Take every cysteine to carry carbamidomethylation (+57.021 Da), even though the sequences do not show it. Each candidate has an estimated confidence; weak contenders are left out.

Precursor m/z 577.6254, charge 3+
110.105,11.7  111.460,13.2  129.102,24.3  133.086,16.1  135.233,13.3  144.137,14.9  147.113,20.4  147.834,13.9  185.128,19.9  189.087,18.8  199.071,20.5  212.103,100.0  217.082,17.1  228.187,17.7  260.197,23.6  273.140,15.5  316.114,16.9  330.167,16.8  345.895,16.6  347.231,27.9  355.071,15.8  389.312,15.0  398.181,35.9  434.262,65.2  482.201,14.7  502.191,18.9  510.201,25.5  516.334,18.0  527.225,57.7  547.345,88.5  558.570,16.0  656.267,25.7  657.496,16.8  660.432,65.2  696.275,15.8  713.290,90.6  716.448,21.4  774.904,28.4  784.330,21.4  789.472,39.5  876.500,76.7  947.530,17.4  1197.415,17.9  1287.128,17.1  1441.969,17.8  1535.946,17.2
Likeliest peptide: (+26)-ANWEEGAASELLSSLK
Reliability: good
PTMs: an acetaldehyde adduct on the N-terminus
Bond coverage: 14 of 15
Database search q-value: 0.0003
Annotation: 129.10 (y_1-H2O+); 147.11 (y_1+); 189.09 (int. SE-CO); 199.07 (int. SE-H2O); 212.10 (b_2+); 217.08 (int. SE); 260.20 (y_2+); 316.11 (int. EEG); 330.17 (int. SEL); 347.23 (y_3+); 398.18 (b_3+); 434.26 (y_4+); 502.19 (int. WEEG); 510.20 (b_4-NH3+); 527.23 (b_4+); 547.35 (y_5+); 656.27 (b_5+); 660.43 (y_6+); 713.29 (b_6+); 784.33 (b_7+); 789.47 (y_7+); 876.50 (y_8+); 947.53 (y_9+)

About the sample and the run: The proteins underwent trypsin digestion. What were the spectra measured on? Q Exactive.